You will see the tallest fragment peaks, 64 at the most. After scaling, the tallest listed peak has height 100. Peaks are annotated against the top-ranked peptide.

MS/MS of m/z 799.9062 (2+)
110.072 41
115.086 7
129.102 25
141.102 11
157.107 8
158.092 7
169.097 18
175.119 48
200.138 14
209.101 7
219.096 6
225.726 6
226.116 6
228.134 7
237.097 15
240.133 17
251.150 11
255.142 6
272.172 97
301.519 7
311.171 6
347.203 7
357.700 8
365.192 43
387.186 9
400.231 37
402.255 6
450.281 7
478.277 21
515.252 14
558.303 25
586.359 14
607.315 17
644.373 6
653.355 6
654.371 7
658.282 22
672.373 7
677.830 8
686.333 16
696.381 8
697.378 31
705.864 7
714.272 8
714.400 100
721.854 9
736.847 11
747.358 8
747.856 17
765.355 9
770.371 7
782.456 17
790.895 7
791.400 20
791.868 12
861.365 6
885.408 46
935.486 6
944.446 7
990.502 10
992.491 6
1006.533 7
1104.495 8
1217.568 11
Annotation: imm. H = 110.072; a(1) = 129.102; y(1)-18 = 157.107; y(1)-17 = 158.092; y(1) = 175.119; a(2) = 200.138; int. AH = 209.101; b(2) = 228.134; int. HI = 251.150; y(3) = 347.203; y(6)^2 = 357.700; b(3) = 365.192; a(4) = 450.281; b(4) = 478.277; b(5) = 607.315; y(11)-17^2 = 677.830; y(11)^2 = 686.333; y(6)-18 = 696.381; y(6)-17 = 697.378; y(6) = 714.400; y(12)^2 = 721.854; b(6) = 770.371; parent-18^2 = 790.895; parent-17^2 = 791.400; b(7) = 885.408; y(8) = 992.491; y(9)-17 = 1104.495; y(10)-17 = 1217.568
Leading candidate: [Carbamidomethyl]-VAHIEYDPNRTAR
Confidence: 85%
Other candidates: none found
Monoisotopic mass: 1597.7961 Da; Protein match: Large ribosomal subunit protein uL2 (rplB, A0ABY6IB14); Observed mass: 1597.798 Da; Residues the ladder does not order: P8-R10, T11-A12

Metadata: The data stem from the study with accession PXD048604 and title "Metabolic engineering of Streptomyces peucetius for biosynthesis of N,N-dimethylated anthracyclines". This sample is of Streptomyces peucetius subsp. caesius origin. The enzyme used for digestion was trypsin. Acquisition: HCD on Q Exactive HF.